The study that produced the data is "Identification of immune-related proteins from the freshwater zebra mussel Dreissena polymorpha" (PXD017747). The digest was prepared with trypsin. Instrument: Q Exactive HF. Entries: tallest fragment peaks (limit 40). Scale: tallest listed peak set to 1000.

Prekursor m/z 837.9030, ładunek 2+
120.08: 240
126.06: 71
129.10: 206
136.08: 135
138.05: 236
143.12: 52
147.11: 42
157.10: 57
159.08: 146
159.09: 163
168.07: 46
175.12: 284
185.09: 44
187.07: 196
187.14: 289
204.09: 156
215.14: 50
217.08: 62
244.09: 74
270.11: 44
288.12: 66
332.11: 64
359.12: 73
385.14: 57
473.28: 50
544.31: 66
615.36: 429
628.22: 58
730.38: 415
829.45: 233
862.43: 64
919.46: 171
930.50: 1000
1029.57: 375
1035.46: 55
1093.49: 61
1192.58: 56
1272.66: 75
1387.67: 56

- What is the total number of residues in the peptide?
  16 amino acid residues.

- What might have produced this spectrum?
  DATDDQVTVDAANAIR
Est. probability: 0.99

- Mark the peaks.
  159.08	a2
175.12	y1
187.07	b2
217.08	TD internal
244.09	DQ internal
270.11	b3-H2O
288.12	b3
332.11	TDD internal
359.12	DDQ internal
385.14	b4-H2O
473.28	y4
544.31	y5
615.36	y6
628.22	b6-H2O
730.38	y7
829.45	y8
930.50	y9
1029.57	y10
1272.66	y12
1387.67	y13

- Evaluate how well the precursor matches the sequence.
  Calculation gives m/z 837.9001, hence an error of +3.5 ppm.

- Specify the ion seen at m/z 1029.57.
  It is y10 at m/z 1029.57: the last 10 residues (VTVDAANAIR), charge 1+.

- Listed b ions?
  b2 and b3.